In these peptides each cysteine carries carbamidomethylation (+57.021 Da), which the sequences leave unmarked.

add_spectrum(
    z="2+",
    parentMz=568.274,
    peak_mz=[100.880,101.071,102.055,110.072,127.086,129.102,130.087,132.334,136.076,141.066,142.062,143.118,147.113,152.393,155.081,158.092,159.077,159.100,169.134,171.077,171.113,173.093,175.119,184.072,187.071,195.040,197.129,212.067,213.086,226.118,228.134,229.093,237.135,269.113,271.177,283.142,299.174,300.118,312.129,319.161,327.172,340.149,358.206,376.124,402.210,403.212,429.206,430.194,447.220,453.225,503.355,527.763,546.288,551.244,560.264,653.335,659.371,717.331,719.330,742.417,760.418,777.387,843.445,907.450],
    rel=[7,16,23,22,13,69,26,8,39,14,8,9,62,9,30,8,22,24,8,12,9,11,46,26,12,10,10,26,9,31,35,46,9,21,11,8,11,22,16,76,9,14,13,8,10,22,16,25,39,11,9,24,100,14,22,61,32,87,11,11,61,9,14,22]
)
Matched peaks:
  147.113 y1 +K
  319.161 y3 +GD
  447.220 y4 +Q
  546.288 y5 +V
  659.371 y6 +I
  760.418 y7 +T
  907.450 y8 +M(ox)
  229.093 b2 +NN
  376.124 b3 +M(ox)
  129.102 y1-H2O
  130.087 y1-NH3
  429.206 y4-H2O
  430.194 y4-NH3
  212.067 b2-NH3
  312.129 b3-CH4SO
  101.071 Imm-Q
Best candidate: NNM(ox)TIVQGDK (prob. 99%)
Modifications: oxidation on M3 | Theoretical neutral mass: 1134.5339 Da | Matched intensity: 42% | Protein: Titin isoform X1 (ttn.2, A0AC58GHF7)

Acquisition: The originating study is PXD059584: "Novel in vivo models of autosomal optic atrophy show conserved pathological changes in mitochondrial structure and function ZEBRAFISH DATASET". Derived from Danio rerio. The study tests how loss of Opa1, the gene behind autosomal optic atrophy, affects mitochondrial proteins in vivo, using zebrafish opa1 crispant larvae. Heads of opa1 crispant and buffer-injected control larvae at about 123 hours post fertilisation were compared by label-free proteomics. Sample details: material: larval heads. The proteins had been digested by trypsin. Measured on Q Exactive. Multiply charged fragments may be listed at their singly charged m/z, since the data were charge-deconvoluted.